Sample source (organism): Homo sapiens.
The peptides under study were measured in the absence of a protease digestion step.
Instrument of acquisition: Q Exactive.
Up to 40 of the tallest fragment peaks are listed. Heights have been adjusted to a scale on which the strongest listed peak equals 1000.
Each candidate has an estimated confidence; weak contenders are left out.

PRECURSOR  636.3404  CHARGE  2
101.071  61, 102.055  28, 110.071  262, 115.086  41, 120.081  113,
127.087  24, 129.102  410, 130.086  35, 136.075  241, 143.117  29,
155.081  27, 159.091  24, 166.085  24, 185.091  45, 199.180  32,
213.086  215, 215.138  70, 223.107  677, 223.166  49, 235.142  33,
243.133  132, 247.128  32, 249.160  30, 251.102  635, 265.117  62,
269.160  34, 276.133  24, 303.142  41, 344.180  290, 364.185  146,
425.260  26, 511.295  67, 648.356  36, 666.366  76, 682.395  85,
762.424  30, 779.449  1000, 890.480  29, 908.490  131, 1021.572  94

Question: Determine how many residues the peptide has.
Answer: Residues: 11.

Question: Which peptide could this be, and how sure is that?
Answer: SYLEPGSIRHI (near certain)

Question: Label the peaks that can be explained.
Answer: y2 269.16; y3 425.26; y6 682.40; y7 779.45; y8 908.49; y9 1021.57; y9^2 511.30; b2 251.10; b3 364.19; y7-17 762.42; y8-18 890.48; a2 223.11; internal PG-28 127.09; internal PG 155.08; internal LE-28 215.14; internal LE 243.13; internal PGSIRH 648.36; imm(E) 102.06; imm(H) 110.07; imm(Y) 136.08